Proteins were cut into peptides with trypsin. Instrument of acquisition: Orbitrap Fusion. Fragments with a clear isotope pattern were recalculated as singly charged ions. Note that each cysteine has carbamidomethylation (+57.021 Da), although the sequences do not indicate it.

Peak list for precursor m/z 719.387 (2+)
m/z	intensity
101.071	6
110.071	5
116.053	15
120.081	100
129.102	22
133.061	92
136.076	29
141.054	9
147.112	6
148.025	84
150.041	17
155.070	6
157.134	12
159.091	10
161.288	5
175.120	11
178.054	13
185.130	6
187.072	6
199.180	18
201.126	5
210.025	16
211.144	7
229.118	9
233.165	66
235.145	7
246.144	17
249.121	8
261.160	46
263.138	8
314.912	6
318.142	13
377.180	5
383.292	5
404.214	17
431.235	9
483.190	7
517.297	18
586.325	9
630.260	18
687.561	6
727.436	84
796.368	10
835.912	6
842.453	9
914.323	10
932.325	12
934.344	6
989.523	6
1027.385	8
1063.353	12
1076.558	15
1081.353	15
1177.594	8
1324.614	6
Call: IFTSFDPILQEK (confidence 0.99)
Mods: none | Theoretical neutral mass: 1436.7551 Da | Matched intensity: 42% | Backbone bonds with an ion: 8 of 11 | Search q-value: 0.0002 | Neutral mass: 1436.759 Da | Order not fixed by the main ion series: I1-F2, P7-I8, Q10-E11
Annotated peaks:
101.071	6	Q immonium
110.071	5	?
116.053	15	?
120.081	100	F immonium
129.102	22	y1-H2O
133.061	92	?
136.076	29	?
141.054	9	?
147.112	6	y1
148.025	84	?
150.041	17	?
155.070	6	?
157.134	12	?
159.091	10	?
161.288	5	?
175.120	11	?
178.054	13	?
185.130	6	?
187.072	6	?
199.180	18	?
201.126	5	?
210.025	16	?
211.144	7	?
229.118	9	?
233.165	66	a2
235.145	7	?
246.144	17	?
249.121	8	?
261.160	46	b2
263.138	8	?
314.912	6	?
318.142	13	?
377.180	5	?
383.292	5	?
404.214	17	y3
431.235	9	b4-H2O
483.190	7	?
517.297	18	y4
586.325	9	?
630.260	18	?
687.561	6	?
727.436	84	y6
796.368	10	?
835.912	6	?
842.453	9	y7
914.323	10	?
932.325	12	?
934.344	6	?
989.523	6	y8
1027.385	8	?
1063.353	12	?
1076.558	15	y9
1081.353	15	?
1177.594	8	y10
1324.614	6	?